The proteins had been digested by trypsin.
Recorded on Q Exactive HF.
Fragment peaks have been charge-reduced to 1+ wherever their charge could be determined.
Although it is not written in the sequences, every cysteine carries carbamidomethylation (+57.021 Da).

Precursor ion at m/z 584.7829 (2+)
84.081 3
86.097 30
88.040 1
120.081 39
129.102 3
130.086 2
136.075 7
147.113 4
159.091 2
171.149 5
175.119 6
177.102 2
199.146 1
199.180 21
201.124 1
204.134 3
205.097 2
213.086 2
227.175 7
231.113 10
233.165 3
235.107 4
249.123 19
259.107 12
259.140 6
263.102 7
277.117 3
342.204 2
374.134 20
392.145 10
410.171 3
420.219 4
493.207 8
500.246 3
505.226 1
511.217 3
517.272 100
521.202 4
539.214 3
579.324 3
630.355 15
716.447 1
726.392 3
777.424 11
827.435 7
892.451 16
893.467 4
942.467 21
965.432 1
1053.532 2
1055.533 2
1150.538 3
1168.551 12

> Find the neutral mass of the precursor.
It is 1167.551 Da, since (m/z − 1.00728) × 2 gives that value.

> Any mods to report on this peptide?
No modifications to list.

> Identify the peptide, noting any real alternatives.
EFDFLPGSTR
Match probability: 99%
Alternatives: nothing close

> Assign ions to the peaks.
y1 at 175.12, y4 at 420.22, y5 at 517.27, y5(2+) at 259.14, y6 at 630.36, y7 at 777.42, y8 at 892.45, b2 at 277.12, b3 at 392.15, b4 at 539.21, y5-NH3 at 500.25, b2-H2O at 259.11, b3-H2O at 374.13, b4-H2O at 521.20, a2 at 249.12, a4 at 511.22, int FD-CO at 235.11, int FD at 263.10, int FDF at 410.17, immonium L/I at 86.10, immonium D at 88.04, immonium F at 120.08

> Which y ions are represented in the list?
y1, y4, y5, y6, y7 and y8.

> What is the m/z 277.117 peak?
At m/z 277.117 the ion is b2, which denotes the first 2 residues (EF), charge 1+.